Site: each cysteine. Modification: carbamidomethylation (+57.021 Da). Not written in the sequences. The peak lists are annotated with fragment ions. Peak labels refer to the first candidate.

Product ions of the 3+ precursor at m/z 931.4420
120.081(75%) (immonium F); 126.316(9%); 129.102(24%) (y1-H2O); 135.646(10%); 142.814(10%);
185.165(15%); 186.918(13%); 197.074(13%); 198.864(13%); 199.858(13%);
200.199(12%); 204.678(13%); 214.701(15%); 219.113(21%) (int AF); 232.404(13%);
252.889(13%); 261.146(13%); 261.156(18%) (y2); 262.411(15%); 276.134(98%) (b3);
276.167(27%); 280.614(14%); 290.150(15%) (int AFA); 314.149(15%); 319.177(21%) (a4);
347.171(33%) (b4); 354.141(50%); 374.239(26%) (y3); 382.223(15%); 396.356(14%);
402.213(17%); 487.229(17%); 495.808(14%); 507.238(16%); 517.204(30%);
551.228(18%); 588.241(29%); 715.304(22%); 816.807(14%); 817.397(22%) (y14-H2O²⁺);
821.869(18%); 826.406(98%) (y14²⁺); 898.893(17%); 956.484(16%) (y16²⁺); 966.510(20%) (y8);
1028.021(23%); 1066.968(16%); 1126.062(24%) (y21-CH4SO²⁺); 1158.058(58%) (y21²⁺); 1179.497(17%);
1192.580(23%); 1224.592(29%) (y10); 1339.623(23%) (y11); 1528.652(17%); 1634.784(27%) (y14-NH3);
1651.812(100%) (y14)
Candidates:
1. GAFAMGGM[+15.9949]AAFIPSKDEEHNNQVLNK: 85%
2. anything else: 15%
Theoretical neutral mass: 2791.3058 Da
Precursor error: -0.6 ppm
Cleavages seen: 10 of 25
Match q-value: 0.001
Species: Escherichia coli
Neutral mass: 2791.304 Da
Order not shown by the fragments: G1-F3, G6-A10, F11-I12, P13-K15, H19-V23, N25-K26

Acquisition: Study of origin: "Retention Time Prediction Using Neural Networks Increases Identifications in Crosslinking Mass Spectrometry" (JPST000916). Organism(s): Escherichia coli. Conditions of this sample: material: Fanconi anaemia monoubiquitin ligase complex; extract: SCX fractionation; fraction: SCX 17. Proteolysis was carried out with trypsin. The data come from Q Exactive.